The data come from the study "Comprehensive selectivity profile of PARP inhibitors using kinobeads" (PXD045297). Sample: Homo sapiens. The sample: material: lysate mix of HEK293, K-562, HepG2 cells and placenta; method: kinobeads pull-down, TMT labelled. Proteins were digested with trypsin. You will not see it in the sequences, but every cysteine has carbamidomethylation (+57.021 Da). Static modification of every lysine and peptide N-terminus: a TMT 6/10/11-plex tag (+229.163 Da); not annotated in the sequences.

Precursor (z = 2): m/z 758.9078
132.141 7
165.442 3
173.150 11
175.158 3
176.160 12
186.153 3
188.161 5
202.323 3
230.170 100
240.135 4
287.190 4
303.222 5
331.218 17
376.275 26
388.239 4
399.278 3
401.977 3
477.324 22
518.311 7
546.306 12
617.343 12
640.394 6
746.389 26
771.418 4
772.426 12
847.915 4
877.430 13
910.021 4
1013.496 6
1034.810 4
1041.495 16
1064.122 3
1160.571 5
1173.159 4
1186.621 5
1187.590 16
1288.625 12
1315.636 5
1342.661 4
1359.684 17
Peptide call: TGGTAEMYTK
Estimated probability: 0.99
Mods: only the fixed ones
Molecular formula: C60[13C]8H111N13[15N]2O21S
Precursor error: +0.1 ppm
Cleavages seen: 8 of 9
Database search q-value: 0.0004
Organism: Homo sapiens
Precursor neutral mass: 1515.801 Da
Order not fixed by the main ion series: G3-T4
Annotated peaks:
whole tag 230.170
a1 303.222
b1 331.218
y1 376.275
b2 388.239
y2 477.324
a4 518.311
b4 546.306
b5 617.343
y3 640.394
b6 746.389
y4 771.418
b7 877.430